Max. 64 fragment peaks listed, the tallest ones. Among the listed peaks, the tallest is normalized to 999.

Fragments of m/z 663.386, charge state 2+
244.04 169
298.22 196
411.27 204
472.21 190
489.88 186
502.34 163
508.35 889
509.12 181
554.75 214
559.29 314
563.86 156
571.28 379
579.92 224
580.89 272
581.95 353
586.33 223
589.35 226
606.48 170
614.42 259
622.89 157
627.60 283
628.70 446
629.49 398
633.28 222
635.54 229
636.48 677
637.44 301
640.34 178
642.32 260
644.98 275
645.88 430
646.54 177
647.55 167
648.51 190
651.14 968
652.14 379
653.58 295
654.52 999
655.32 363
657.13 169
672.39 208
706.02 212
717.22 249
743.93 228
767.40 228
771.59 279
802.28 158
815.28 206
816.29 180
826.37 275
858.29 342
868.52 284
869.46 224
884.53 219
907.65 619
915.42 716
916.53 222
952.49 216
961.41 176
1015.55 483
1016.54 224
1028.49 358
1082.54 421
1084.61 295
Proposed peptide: ALLLGDAISDLPK, probability 0.99
Molecular formula: C60H104N14O19; Monoisotopic mass: 1324.7602 Da; Explained intensity: 25%; Cleavages seen: 8 of 12; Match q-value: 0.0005
Peak assignments:
654.52: precursor-H2O(2+)
915.42: y9
1082.54: b11
571.28: y11(2+)
1028.49: y10
858.29: y8
559.29: y5
767.40: b8
916.53: y9 M+1
672.39: y6
411.27: b4
298.22: b3
472.21: y4
244.04: y2

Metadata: The peptides result from digestion with trypsin. Tandem mass spectra were obtained by CID. MS2 resolution: low (0.5 m/z tolerance).